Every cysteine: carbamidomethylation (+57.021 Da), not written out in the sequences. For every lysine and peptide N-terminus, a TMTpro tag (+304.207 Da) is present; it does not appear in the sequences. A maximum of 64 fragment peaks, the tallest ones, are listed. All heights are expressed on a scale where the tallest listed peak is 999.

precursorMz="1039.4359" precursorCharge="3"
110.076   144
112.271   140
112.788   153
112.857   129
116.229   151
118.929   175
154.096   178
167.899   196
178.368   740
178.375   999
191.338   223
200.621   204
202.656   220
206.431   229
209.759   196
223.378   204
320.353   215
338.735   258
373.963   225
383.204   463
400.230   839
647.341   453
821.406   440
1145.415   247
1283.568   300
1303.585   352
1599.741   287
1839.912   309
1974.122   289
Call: GGGGNSSSSGSGSGSGSGSPSTGSSGSSSS(ph)PGAR
How sure: 20%
Alternatives: GGGGNSSSSGSGSGSGSGSPSTGSSGSS(ph)SSPGAR, probability 5%; GGGGNSSSSGSGSGSGSGSPSTGSSGS(ph)SSSPGAR, probability 5%; GGGGNSSSSGSGSGSGSGSPSTGSS(ph)GSSSSPGAR, probability 5%
The doubt is over which residue is modified.
Fragment matches for the leading candidate: 400.230 y(4), 383.204 y(4)-NH3, 647.341 b(5), 821.406 b(7), 1303.585 y(15)-H3PO4, 1283.568 b(13), 200.621 y(4)(2+)

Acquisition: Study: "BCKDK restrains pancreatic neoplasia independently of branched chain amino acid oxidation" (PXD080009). organism=Mus musculus. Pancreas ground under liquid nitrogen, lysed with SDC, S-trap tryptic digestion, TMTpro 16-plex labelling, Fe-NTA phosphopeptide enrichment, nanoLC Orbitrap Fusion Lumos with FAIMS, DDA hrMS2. Recorded for this sample: material: pancreas tissue; extract: phosphopeptide enrichment (Fe-NTA). enzyme=trypsin. The fragmentation method was HCD, and the measurements were made on Orbitrap Fusion Lumos.